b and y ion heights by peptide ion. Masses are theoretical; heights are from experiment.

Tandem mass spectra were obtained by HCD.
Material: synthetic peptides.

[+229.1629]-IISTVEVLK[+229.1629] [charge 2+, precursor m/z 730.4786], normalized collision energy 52
- 343.254(100) "b1"
- 376.276(32) "y1"
- 456.338(32) "b2"
- 489.360(14) "y2"
- 543.370(27) "b3"
- 588.428(5) "y3"
- 644.418(16) "b4"
- 717.471(3) "y4"
- 743.486(5) "b5"
- 872.529(5) "b6"

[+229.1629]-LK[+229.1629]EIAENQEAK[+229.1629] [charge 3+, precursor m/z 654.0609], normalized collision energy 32
- 376.276(50) "y1"
- 415.281(75) "b3 2+"
- 447.313(100) "y2"
- 471.823(75) "b4 2+"
- 507.342(50) "b5 2+"
- 571.863(75) "b6 2+"
- 576.355(75) "y3"
- 628.884(50) "b7 2+"
- 692.914(50) "b8 2+"
- 704.414(25) "y4"
- 757.435(50) "b9 2+"
- 818.457(50) "y5"
- 1018.537(25) "y7"

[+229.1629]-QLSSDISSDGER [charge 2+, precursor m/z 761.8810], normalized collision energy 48
- 175.119(100) "y1"
- 304.162(4) "y2"
- 358.229(64) "b1"
- 361.183(89) "y3"
- 471.313(13) "b2"
- 558.345(6) "b3"
- 563.242(2) "y5"
- 645.377(3) "b4"
- 650.274(2) "y6"
- 760.404(23) "b5"
- 763.358(9) "y7"
- 873.488(1) "b6"

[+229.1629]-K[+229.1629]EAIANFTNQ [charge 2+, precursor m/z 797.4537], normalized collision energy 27
- 147.076(11) "y1"
- 261.119(24) "y2"
- 362.167(12) "y3"
- 486.318(8) "b5 2+"
- 509.235(5) "y4"
- 543.340(29) "b6 2+"
- 587.428(5) "b1"
- 616.874(51) "b7 2+"
- 623.278(4) "y5"
- 667.398(72) "b8 2+"
- 694.315(5) "y6"
- 716.471(6) "b2"
- 724.419(100) "b9 2+"
- 787.508(7) "b3"
- 900.592(17) "b4"
- 971.629(14) "b5"
- 1085.672(16) "b6"
- 1232.740(14) "b7"
- 1333.788(13) "b8"

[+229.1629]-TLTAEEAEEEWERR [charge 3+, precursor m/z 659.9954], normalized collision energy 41
- 175.119(91) "y1"
- 323.675(31) "y4 2+"
- 331.220(64) "y2"
- 388.196(27) "y5 2+"
- 444.302(40) "b2"
- 452.717(29) "y6 2+"
- 460.263(3) "y3"
- 517.239(10) "y7 2+"
- 545.350(70) "b3"
- 552.757(29) "y8 2+"
- 616.387(82) "b4"
- 617.278(16) "y9 2+"
- 646.342(10) "y4"
- 717.318(9) "y11 2+"
- 745.429(100) "b5"
- 767.842(19) "y12 2+"
- 775.385(10) "y5"
- 824.384(19) "y13 2+"
- 874.472(71) "b6"
- 902.434(11) "b13 2+"
- 904.427(5) "y6"
- 945.509(23) "b7"
- 1033.470(5) "y7"
- 1074.552(13) "b8"
- 1104.507(4) "y8"
- 1203.594(11) "b9"
- 1233.549(4) "y9"
- 1332.637(10) "b10"

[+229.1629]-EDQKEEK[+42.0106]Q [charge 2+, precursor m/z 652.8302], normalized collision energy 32
- 147.076(29) "y1"
- 317.182(49) "y2"
- 365.700(18) "b4 2+"
- 430.222(10) "b5 2+"
- 446.225(14) "y3"
- 474.240(41) "b2"
- 579.796(34) "b7 2+"
- 602.298(24) "b3"
- 730.393(48) "b4"
- 859.436(100) "b5"
- 988.478(99) "b6"
- 1158.584(20) "b7"

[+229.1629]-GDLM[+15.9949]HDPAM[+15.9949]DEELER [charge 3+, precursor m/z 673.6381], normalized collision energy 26
- 175.119(6) "y1"
- 400.202(10) "b5 2+"
- 402.219(6) "b2"
- 417.246(2) "y3"
- 457.716(100) "b6 2+"
- 506.242(3) "b7 2+"
- 515.303(4) "b3"
- 541.761(8) "b8 2+"
- 546.288(2) "y4"
- 553.245(29) "y9 2+"
- 610.759(7) "y10 2+"
- 615.278(4) "b9 2+"
- 662.338(13) "b4"
- 675.331(5) "y5"
- 679.288(5) "y11 2+"
- 737.313(2) "b11 2+"
- 790.358(5) "y6"
- 799.397(4) "b5"
- 801.834(3) "b12 2+"
- 809.348(4) "y13 2+"
- 858.376(1) "b13 2+"
- 914.424(12) "b6"
- 922.898(3) "b14 2+"
- 937.393(6) "y7"
- 1008.430(3) "y8"
- 1105.483(43) "y9"
- 1220.510(6) "y10"